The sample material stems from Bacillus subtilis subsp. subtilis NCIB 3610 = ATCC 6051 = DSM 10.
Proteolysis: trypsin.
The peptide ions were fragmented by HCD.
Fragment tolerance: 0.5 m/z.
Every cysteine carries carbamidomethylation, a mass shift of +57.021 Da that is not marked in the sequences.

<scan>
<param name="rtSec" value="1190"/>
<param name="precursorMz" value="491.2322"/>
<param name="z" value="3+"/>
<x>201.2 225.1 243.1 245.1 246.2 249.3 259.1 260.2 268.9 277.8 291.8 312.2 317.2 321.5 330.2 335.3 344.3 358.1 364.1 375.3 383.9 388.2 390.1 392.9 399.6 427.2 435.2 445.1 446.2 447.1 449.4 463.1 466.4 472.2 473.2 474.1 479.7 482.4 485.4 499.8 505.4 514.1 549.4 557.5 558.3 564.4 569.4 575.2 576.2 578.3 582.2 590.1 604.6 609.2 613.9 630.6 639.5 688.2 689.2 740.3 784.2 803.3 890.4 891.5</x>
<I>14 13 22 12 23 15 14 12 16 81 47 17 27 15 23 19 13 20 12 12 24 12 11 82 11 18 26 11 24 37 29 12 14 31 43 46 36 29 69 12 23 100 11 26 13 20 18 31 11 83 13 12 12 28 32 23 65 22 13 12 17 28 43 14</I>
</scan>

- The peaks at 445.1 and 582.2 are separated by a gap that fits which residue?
  Difference 137.1, in line with histidine (H) (residue mass 137.1).

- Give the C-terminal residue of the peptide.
  K, lysine.

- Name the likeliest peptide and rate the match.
  1. GHYSHSDIEEAVK - high

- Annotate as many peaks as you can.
  246.2: y(2); 317.2: y(3); 446.2: y(4); 575.2: y(5); 688.2: y(6); 803.3: y(7); 890.4: y(8); 639.5: y(11)++; 472.2: y(12)+++; 358.1: b(3); 445.1: b(4); 582.2: b(5); 291.8: b(5)++; 335.3: b(6)++; 784.2: b(7); 392.9: b(7)++; 449.4: b(8)++; 578.3: b(10)++; 613.9: b(11)++; 514.1: y(9)++ or b(9)++; 485.4: precursor-H2O+++; 576.2: y(5) iso1; 689.2: y(6) iso1; 891.5: y(8) iso1

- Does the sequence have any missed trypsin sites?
  There are none.

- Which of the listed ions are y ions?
  y2, y3, y4, y5, y6, y7, y8, y11 and y12.